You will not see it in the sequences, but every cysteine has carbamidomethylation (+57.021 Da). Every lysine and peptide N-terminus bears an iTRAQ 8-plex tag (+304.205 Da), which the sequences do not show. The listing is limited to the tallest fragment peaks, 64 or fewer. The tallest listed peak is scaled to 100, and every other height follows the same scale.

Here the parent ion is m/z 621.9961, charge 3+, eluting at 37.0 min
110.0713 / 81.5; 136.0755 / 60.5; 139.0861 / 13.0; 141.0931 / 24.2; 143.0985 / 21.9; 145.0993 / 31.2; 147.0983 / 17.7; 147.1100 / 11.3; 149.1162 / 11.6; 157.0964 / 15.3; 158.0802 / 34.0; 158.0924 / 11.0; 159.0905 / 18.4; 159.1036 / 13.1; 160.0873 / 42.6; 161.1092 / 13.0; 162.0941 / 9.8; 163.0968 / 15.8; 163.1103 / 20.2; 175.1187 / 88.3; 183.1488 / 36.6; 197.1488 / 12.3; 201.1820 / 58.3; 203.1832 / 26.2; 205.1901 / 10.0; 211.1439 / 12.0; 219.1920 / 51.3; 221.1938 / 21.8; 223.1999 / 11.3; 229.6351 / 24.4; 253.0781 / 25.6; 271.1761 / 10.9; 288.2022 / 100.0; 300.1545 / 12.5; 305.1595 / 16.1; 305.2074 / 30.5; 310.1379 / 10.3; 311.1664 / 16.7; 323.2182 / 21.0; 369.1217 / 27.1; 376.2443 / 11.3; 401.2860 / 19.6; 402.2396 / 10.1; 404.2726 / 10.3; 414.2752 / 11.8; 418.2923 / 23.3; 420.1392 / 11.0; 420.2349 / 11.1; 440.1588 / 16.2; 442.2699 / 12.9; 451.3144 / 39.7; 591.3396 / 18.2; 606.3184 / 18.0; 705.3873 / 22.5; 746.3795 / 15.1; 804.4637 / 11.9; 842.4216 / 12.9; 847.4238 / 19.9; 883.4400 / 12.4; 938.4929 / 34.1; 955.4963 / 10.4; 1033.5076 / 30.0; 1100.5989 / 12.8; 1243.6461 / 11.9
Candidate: HYP[Oxidation]IWTSEQGIGR (confidence 30%) / H[Oxidation]YPIWTSEQGIGR (confidence 20%)
Positional isomers that this scan does not fully resolve.
Precursor neutral mass: 1862.966 Da
Marked peaks, assuming the first: imm(H) = 110.0713; imm(Y) = 136.0755; y1-NH3 = 158.0924; imm(W) = 159.0905; y1 = 175.1187; y4 = 402.2396; a1 = 414.2752; b1 = 442.2699; y7 = 746.3795; y8 = 847.4238; y9 = 1033.5076

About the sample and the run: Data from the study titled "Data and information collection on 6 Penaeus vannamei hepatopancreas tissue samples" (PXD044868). The sample derives from Penaeus vannamei. Sample conditions: material: hepatopancreas; treatment: white spot syndrome virus infection; time: 12 h post infection. The peptides come from proteins digested with trypsin. Instrument: Q Exactive HF.